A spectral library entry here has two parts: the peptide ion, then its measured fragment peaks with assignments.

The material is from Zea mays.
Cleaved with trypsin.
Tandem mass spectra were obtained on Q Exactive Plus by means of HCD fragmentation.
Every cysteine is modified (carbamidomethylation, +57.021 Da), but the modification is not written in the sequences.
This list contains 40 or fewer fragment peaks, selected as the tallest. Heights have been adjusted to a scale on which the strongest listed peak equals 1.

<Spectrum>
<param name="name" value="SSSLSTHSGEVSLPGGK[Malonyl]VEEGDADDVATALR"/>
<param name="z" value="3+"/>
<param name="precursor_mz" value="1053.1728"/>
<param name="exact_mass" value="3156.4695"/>
<mz_array>126.092 170.082 175.120 229.132 288.204 359.241 382.209 426.198 453.284 460.290 481.280 531.327 610.320 630.395 700.331 739.366 745.423 787.360 860.450 911.409 912.441 921.452 931.489 973.426 1046.515 1072.495 1103.537 1141.518 1159.527 1214.574 1232.579 1244.616 1254.600 1272.610 1343.616 1361.624 1460.693 1500.733 1841.920 1842.896</mz_array>
<intensity_array>0.37 0.11 0.16 0.20 0.09 0.13 0.72 0.12 0.13 0.17 0.36 0.30 0.18 0.26 0.13 0.15 0.28 0.12 0.23 0.10 0.16 1.00 0.39 0.27 0.22 0.40 0.84 0.38 0.32 0.10 0.50 0.14 0.73 0.76 0.16 0.75 0.36 0.15 0.14 0.14</intensity_array>
<ion>"" "" "y1" "" "y2" "y3" "" "PGGK[Malonyl] internal" "" "y4" "" "y5" "" "y6" "b7" "" "y7" "b8" "y8" "" "" "" "y9" "b10" "y10" "b11" "y11" "b12-H2O" "b12" "y12-H2O" "y12" "a13" "b13-H2O" "b13" "y13-H2O" "y13" "y14" "" "" ""</ion>
</Spectrum>
Confidence: confident, 99%

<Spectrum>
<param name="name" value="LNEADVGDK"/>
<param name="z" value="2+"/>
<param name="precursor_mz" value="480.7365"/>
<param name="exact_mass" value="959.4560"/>
<mz_array>102.056 110.072 120.081 126.092 129.103 130.087 136.076 147.114 175.120 183.114 185.093 185.166 200.140 211.108 213.088 217.059 228.135 244.093 262.142 299.171 303.180 319.163 340.151 383.193 418.234 422.753 533.259 555.330 588.307 601.298 604.297 645.397 646.401 654.392 703.337 733.343 747.448 802.406 830.356 847.381</mz_array>
<intensity_array>0.23 0.49 0.88 0.62 1.00 0.46 0.17 0.88 0.32 0.50 0.45 0.58 0.17 0.36 0.18 0.49 0.46 0.22 0.17 0.20 0.33 0.69 0.16 0.16 0.80 0.15 0.50 0.27 0.28 0.20 0.55 0.19 0.42 0.18 0.83 0.64 0.31 0.42 0.37 0.63</intensity_array>
<ion>"Imm-E" "" "" "" "y1-H2O" "y1-NH3" "" "y1" "" "" "" "" "a2" "b2-NH3" "" "" "b2" "NE internal" "y2" "" "" "y3" "b3-NH3" "" "y4" "" "y5" "" "" "" "y6" "" "" "" "" "y7" "" "" "y8-NH3" "y8"</ion>
</Spectrum>
Confidence: confident, 99%

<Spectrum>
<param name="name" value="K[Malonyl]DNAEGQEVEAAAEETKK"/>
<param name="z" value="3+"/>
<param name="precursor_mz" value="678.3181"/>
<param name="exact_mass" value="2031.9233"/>
<mz_array>102.056 110.072 126.092 129.103 136.076 143.119 147.113 170.082 175.120 186.088 201.087 201.124 229.120 230.151 286.141 298.105 315.131 330.130 376.258 400.184 457.699 471.223 479.747 505.299 515.213 583.240 600.267 634.348 644.256 657.297 705.380 776.418 785.345 847.456 897.358 914.393 921.388 976.499 1075.567 1204.622</mz_array>
<intensity_array>0.65 0.16 0.68 0.50 0.28 0.14 0.16 0.56 0.15 0.34 0.17 0.12 0.15 0.13 0.14 0.15 0.23 0.19 0.21 0.17 0.13 0.24 0.12 0.24 0.13 0.12 0.29 0.27 0.11 0.13 0.49 0.54 0.13 0.77 0.23 0.34 0.13 1.00 0.32 0.17</intensity_array>
<ion>"Imm-E" "" "" "y1-H2O" "" "" "y1" "" "" "NA internal" "AE internal" "EV-CO internal" "EV internal" "TK internal" "" "" "NAE internal" "b2" "y3" "" "" "" "y9-H2O 2+" "y4" "b4" "" "" "y5" "b5" "" "y6" "y7" "" "y8" "" "" "" "y9" "y10" "y11"</ion>
</Spectrum>
Confidence: confident, 99%

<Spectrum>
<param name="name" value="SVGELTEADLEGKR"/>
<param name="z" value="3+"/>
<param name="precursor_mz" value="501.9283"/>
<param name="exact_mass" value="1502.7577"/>
<mz_array>102.056 110.072 114.092 120.081 126.092 129.103 136.076 141.066 147.113 159.079 159.113 173.129 175.120 187.072 187.109 187.145 197.129 201.125 203.104 215.140 217.611 231.098 244.131 300.158 326.174 360.237 383.190 401.204 484.243 489.282 509.764 566.306 602.365 659.339 717.394 759.422 788.430 917.473 1018.521 1131.609</mz_array>
<intensity_array>0.05 0.07 0.07 0.17 0.06 0.10 0.12 0.05 0.04 0.08 1.00 0.06 0.14 0.18 0.18 0.05 0.04 0.03 0.04 0.08 0.06 0.05 0.04 0.06 0.03 0.09 0.04 0.03 0.04 0.07 0.10 0.06 0.15 0.06 0.14 0.03 0.24 0.21 0.24 0.04</intensity_array>
<ion>"Imm-E" "" "" "" "" "" "" "" "" "GE-CO internal" "a2" "" "y1" "GE internal" "b2" "LT-CO internal" "LT-H2O internal" "" "TE-CO internal" "LT internal" "" "TE internal" "b3" "GEL internal" "" "y3" "" "GELT internal" "" "y4" "y9 2+" "y10 2+" "y5" "y12 2+" "y6" "" "y7" "y8" "y9" "y10"</ion>
</Spectrum>
Confidence: confident, 99%